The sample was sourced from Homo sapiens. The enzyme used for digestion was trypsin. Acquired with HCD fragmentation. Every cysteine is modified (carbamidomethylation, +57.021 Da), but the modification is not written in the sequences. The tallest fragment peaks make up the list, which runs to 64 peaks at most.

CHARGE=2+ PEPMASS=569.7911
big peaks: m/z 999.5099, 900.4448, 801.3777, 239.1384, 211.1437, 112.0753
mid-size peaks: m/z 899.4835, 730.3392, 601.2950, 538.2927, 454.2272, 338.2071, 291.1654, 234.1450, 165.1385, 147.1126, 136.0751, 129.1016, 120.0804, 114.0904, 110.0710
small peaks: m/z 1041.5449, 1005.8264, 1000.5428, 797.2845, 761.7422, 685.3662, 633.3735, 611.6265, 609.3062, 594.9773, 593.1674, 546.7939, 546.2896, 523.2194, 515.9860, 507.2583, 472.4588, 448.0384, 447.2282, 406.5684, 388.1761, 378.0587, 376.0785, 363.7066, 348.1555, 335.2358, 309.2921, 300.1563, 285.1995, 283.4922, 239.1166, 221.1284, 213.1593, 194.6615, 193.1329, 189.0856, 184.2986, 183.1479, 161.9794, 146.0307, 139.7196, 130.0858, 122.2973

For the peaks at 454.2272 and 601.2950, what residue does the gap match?
Between the peaks lies a gap of 147.0678, matching phenylalanine (F), for which the residue mass is 147.0684.

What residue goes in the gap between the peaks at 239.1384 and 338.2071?
Observed difference: 99.0687. Matching residue: valine (V). Residue mass: 99.0684.

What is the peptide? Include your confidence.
{"[+42.0106]-PVVAEFYGSK": 0.99}

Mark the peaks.
112.0753 = a(1)+, 120.0804 = Imm-F, 129.1016 = y(1)-H2O+, 130.0858 = y(1)-NH3+, 136.0751 = Imm-Y, 147.1126 = y(1)+, 211.1437 = a(2)+, 221.1284 = b(2)-H2O+, 234.1450 = y(2)+, 239.1384 = b(2)+, 291.1654 = y(3)+, 300.1563 = internal VAE, 338.2071 = b(3)+, 348.1555 = internal AEF, 454.2272 = y(4)+, 538.2927 = b(5)+, 601.2950 = y(5)+, 730.3392 = y(6)+, 801.3777 = y(7)+, 900.4448 = y(8)+, 999.5099 = y(9)+

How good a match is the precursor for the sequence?
The theoretical value, m/z 569.7926, yields a relative error of -2.6 ppm.

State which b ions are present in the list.
b2, b3 and b5.